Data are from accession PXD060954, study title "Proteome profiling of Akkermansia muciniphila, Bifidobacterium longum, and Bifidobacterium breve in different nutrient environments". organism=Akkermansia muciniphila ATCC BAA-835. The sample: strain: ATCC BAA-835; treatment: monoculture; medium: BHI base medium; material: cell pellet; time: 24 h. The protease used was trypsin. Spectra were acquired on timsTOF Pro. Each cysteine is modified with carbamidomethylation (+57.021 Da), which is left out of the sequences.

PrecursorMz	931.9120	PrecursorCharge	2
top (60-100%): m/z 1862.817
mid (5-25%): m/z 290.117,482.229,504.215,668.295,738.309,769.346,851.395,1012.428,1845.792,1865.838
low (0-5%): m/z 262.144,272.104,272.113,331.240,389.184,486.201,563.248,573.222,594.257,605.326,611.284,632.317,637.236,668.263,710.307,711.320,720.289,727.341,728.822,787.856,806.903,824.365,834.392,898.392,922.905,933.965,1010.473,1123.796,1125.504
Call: MSAVDSFINETGEGYSR [99%]
Modified residues: none
Elemental formula: C78H119N21O30S
Theoretical neutral mass: 1861.8152 Da
Precursor error: -3.1 ppm
Intensity explained: 76%
Protein's organism: Akkermansia muciniphila
Neutral mass: 1861.809 Da
Residues whose order the peaks leave open: M1-A3, S6-F7, G14-R17
Assigned peaks: 482.229: y4, 611.284: y5, 668.295: y6, 769.346: y7, 898.392: y8, 1012.428: y9, 1125.504: y10, 290.117: b3, 389.184: b4, 504.215: b5, 738.309: b7, 851.395: b8, 594.257: y5-NH3, 728.822: y13-H2O 2+, 272.104: b3-H2O, 486.201: b5-H2O, 720.289: b7-H2O, 922.905: prec-H2O 2+, 1862.817: prec